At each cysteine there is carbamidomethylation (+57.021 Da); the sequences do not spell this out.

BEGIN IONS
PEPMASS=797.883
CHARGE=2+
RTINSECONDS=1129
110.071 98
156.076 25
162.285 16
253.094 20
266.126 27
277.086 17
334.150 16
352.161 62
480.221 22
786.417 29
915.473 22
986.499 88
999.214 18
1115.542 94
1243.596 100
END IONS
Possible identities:
1. VDHQEAENALNQAR (highly likely)
PTMs: none
Formula: C64H103N23O25
Bonds covered: 5 of 13
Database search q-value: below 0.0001
Neutral mass: 1593.751 Da
Ion assignments: imm H at 110.071 | internal DH at 253.094 | internal HQ at 266.126 | b(3)-H2O at 334.150 | b(3) at 352.161 | b(4) at 480.221 | y(7) at 786.417 | y(8) at 915.473 | y(9) at 986.499 | y(10) at 1115.542 | y(11) at 1243.596

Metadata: The sample under study is from Microbacterium sp. Enzyme: trypsin. Mass spectrometer: Q Exactive HF.